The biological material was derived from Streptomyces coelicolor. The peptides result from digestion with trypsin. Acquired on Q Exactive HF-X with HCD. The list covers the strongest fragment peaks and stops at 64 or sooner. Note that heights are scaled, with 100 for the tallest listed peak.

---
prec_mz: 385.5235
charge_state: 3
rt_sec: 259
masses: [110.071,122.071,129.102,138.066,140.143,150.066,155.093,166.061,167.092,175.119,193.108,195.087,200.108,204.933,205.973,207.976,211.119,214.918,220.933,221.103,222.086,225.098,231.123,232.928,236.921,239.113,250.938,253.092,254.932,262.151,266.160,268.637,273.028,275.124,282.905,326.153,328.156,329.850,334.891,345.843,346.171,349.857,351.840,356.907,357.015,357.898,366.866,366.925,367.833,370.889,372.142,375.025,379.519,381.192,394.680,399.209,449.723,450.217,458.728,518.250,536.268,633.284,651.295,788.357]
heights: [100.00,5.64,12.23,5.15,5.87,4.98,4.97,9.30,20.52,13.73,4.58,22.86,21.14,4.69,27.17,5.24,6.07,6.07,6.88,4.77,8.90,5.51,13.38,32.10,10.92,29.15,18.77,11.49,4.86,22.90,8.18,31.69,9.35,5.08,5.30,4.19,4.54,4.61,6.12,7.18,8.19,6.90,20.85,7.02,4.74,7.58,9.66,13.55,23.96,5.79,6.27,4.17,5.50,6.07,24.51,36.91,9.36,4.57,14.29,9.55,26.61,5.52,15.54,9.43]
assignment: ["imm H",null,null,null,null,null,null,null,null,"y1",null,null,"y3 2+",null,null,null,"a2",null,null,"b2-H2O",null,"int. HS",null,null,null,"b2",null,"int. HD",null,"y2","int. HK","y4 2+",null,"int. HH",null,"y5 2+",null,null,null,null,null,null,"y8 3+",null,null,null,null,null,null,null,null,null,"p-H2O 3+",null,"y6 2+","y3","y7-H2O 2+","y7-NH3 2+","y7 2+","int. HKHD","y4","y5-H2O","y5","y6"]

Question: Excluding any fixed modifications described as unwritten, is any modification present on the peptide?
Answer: No, nothing to report.

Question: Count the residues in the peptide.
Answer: The peptide is 9 residues long.

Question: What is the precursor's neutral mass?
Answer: With 1.00728 as the proton mass, (m/z − 1.00728) × 3 = 1153.549 Da.

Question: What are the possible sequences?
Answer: THKHDHHSR
Match probability: 0.99